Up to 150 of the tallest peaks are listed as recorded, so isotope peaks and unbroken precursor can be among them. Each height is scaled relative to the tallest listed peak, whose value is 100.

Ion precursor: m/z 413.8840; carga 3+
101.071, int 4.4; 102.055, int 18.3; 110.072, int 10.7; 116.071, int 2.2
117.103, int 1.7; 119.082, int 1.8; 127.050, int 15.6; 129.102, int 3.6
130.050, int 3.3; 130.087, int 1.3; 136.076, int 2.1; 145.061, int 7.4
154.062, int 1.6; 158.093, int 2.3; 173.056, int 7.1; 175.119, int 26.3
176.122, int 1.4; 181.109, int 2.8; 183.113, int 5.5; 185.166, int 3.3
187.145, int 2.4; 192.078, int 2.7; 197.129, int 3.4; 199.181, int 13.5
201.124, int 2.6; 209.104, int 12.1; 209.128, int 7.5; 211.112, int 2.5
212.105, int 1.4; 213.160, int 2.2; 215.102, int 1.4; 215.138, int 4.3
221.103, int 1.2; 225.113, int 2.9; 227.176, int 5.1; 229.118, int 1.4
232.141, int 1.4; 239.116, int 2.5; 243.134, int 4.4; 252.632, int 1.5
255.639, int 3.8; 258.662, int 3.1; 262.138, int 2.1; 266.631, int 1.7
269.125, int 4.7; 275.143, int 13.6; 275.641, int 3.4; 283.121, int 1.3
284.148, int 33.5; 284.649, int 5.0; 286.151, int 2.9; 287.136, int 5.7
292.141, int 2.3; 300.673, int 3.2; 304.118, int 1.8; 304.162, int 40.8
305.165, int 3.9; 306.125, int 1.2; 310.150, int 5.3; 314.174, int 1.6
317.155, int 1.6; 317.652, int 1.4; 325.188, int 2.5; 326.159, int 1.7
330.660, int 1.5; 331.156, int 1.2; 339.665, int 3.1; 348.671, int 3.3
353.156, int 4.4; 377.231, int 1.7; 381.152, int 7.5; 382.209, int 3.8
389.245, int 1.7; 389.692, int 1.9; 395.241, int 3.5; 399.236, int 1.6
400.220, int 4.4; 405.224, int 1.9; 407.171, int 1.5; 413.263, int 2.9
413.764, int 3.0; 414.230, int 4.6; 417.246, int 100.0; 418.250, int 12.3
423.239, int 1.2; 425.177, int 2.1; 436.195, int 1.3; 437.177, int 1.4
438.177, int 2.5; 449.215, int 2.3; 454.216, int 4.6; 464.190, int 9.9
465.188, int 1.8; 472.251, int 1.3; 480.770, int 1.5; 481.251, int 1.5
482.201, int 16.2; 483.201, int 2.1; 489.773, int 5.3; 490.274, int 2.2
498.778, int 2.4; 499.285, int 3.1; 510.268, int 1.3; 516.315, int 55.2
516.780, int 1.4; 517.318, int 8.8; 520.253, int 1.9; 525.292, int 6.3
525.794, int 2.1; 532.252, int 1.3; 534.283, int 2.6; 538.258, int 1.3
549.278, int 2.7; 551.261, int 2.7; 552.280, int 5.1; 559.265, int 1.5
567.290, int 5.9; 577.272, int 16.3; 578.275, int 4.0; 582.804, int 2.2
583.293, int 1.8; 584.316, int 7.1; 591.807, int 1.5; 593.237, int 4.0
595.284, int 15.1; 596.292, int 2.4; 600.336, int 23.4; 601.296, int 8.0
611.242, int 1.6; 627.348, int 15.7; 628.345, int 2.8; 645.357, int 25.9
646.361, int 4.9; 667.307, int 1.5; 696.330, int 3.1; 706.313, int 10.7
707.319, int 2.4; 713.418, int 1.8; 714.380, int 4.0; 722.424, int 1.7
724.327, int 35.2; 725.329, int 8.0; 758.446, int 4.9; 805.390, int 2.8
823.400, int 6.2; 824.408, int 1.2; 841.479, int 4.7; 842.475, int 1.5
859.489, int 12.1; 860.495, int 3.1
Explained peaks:
102.055	imm(E)
110.072	imm(H)
145.061	a2
158.093	y1-NH3
173.056	b2
175.119	y1
176.122	y1 iso1
181.109	int AH-CO
185.166	int VL-CO
187.145	int TI-CO
197.129	int TI-H2O
201.124	int EV-CO
209.104	int AH
209.128	y3²⁺
213.160	int VL
215.138	int TI
221.103	int HT-H2O
229.118	int EV
239.116	int HT
243.134	int IE
258.662	y4²⁺
286.151	y2-H2O
287.136	y2-NH3
292.141	int AHT-H2O
304.162	y2
305.165	y2 iso1
310.150	int AHT
314.174	y5-H2O²⁺
353.156	a4
381.152	b4
399.236	y3-H2O
400.220	y3-NH3
417.246	y3
418.250	y3 iso1
423.239	int AHTI
425.177	int DAHT
464.190	b5-H2O
482.201	b5
483.201	b5 iso1
489.773	y8-H2O²⁺
490.274	y8-H2O²⁺ iso1
498.778	y8²⁺
499.285	y4-NH3
516.315	y4
517.318	y4 iso1
525.292	y9-H2O²⁺
525.794	y9-H2O²⁺ iso1
567.290	a6
577.272	b6-H2O
578.275	b6-H2O iso1
582.804	y10-H2O²⁺
583.293	y10-NH3²⁺
591.807	y10²⁺
595.284	b6
596.292	b6 iso1
627.348	y5-H2O
645.357	y5
646.361	y5 iso1
696.330	a7
706.313	b7-H2O
707.319	b7-H2O iso1
724.327	b7
725.329	b7 iso1
758.446	y6
805.390	b8-H2O
823.400	b8
824.408	b8 iso1
841.479	y7-H2O
842.475	y7-H2O iso1
859.489	y7
860.495	y7 iso1
Proposed peptides:
  GDAHTIEVLER - high, 99%
Modifications: none | Elemental formula: C52H86N16O19 | Share of listed intensity explained: 68% | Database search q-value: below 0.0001 | Protein match: Conserved archaeal protein (MMP0141, Q6M0X7) | Observed mass: 1238.630 Da | Order not shown by the fragments: none

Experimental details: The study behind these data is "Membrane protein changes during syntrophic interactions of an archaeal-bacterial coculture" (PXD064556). Organisms in this study: Nitratidesulfovibrio vulgaris str. Hildenborough and Methanococcus maripaludis S2. Sample details: treatment: monoculture; material: whole cells; medium: CCMA medium, anaerobic, 37 °C; time: stationary phase. Digestion of the proteins employed trypsin. Measured on Orbitrap Exploris 480 (HCD).